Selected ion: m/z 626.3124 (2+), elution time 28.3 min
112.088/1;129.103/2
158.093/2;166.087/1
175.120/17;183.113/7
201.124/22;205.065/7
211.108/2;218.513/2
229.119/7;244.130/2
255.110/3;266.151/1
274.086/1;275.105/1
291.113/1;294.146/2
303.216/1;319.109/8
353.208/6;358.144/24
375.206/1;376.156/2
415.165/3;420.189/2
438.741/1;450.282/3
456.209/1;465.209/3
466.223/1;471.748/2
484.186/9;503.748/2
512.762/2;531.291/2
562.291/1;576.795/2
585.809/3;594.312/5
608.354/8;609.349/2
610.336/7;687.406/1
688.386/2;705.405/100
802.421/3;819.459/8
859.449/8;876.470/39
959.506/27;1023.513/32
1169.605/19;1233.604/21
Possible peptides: {"EVM[Oxidation]GNPGTFKR": "secure"}
Elemental formula: C53H86N16O17S
Calculated mass: 1250.6078 Da
Mass error: +2.0 ppm
Matched intensity: 77%
Cleavages seen: 8 of 10
Taxon: Homo sapiens
Order not fixed by the main ion series: E1-V2, G7-T8
Fragment assignments: 112.09 is R-NH3 immonium, 158.09 is y1-NH3, 175.12 is y1, 201.12 is a2, 205.07 is internal-M[Oxidation]G, 211.11 is b2-H2O, 229.12 is b2, 303.22 is y2, 319.11 is internal-M[Oxidation]GN, 353.21 is y6^2, 358.14 is b3-H2O, 376.16 is b3, 415.17 is b4-H2O, 438.74 is y8^2, 450.28 is y3, 503.75 is y9-NH3^2, 594.31 is p-CH4SO^2, 608.35 is y5, 687.41 is y6-H2O, 688.39 is y6-NH3, 705.41 is y6, 802.42 is y7-NH3, 819.46 is y7, 859.45 is y8-NH3, 876.47 is y8, 959.51 is y9-CH4SO, 1023.51 is y9

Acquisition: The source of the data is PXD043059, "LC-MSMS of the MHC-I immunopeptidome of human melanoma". Species sampled: Homo sapiens. Experimental condition: extract: MHC class I immunoprecipitated peptides. Keep in mind that nobody digested this sample with a protease before measuring it. MS/MS acquired on orbitrap.